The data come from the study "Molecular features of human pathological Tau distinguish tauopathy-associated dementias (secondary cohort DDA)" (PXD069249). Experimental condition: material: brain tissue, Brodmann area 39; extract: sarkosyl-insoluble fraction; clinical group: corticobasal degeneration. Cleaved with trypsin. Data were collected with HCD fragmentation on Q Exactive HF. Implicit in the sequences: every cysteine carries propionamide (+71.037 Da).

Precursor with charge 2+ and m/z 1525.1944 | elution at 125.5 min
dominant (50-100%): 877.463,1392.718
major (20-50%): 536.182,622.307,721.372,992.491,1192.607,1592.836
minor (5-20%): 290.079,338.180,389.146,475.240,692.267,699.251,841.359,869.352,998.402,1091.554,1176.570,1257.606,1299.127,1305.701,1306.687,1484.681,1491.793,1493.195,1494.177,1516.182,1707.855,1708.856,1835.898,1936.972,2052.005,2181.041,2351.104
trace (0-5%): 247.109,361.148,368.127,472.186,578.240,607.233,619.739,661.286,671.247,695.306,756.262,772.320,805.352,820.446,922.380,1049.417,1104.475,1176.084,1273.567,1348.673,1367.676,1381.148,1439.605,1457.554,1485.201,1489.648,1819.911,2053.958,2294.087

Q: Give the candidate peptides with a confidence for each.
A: CDVM[Oxidation]YGIEDTQDTVSLTVDGVVFHYR
Confidence: very high, 99%
Also possible: none found

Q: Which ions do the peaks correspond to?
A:
m/z 338.180: y2+
m/z 475.240: y3+
m/z 622.307: y4+
m/z 721.372: y5+
m/z 820.446: y6+
m/z 877.463: y7+
m/z 992.491: y8+
m/z 1091.554: y9+
m/z 1192.607: y10+
m/z 1305.701: y11+
m/z 1392.718: y12+
m/z 1491.793: y13+
m/z 1592.836: y14+
m/z 1707.855: y15+
m/z 1835.898: y16+
m/z 1936.972: y17+
m/z 2052.005: y18+
m/z 2181.041: y19+
m/z 2294.087: y20+
m/z 2351.104: y21+
m/z 1176.084: y21++
m/z 1257.606: y22++
m/z 290.079: b2+
m/z 389.146: b3+
m/z 536.182: b4+
m/z 699.251: b5+
m/z 756.262: b6+
m/z 869.352: b7+
m/z 998.402: b8+
m/z 1457.554: b12+
m/z 472.186: b4-CH4SO+
m/z 692.267: b6-CH4SO+
m/z 805.352: b7-CH4SO+
m/z 1049.417: b9-CH4SO+
m/z 361.148: a3+
m/z 671.247: a5+
m/z 841.359: a7+
m/z 1493.195: prec-CH4SO++
m/z 1516.182: prec-H2O++
m/z 247.109: int(VM[Oxidation])
m/z 368.127: int(M[Oxidation]YG)
m/z 1708.856: y15+ M+1

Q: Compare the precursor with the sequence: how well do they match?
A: Error -3.4 ppm vs. calculated m/z 1525.1995.

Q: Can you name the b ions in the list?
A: b2, b3, b4, b5, b6, b7, b8 and b12.